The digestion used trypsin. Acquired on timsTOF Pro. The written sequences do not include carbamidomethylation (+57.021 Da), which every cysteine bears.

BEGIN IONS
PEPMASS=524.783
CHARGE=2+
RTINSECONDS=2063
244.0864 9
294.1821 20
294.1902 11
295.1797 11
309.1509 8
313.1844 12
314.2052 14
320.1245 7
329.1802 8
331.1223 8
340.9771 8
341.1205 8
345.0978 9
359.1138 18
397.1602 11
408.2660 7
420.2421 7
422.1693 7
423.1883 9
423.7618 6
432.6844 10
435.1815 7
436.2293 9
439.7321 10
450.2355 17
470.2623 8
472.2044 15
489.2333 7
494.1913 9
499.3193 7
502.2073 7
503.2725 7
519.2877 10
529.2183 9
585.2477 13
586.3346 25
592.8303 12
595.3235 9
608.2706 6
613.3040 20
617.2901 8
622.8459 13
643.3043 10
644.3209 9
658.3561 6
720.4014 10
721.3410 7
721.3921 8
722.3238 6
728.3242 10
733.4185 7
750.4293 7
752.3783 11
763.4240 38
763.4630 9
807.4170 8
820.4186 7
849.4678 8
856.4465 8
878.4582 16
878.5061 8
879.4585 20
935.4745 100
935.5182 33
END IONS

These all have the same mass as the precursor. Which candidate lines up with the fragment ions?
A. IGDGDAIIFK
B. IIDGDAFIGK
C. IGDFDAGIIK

Answer: A
Series b and y, matched ions: 6 for A, 1 for B and 4 for C.

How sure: firm
Fragment ions:
294.1821  y(2)
439.7321  y(8)++
529.2183  b(6)
763.4240  y(7)
878.4582  y(8)
935.4745  y(9)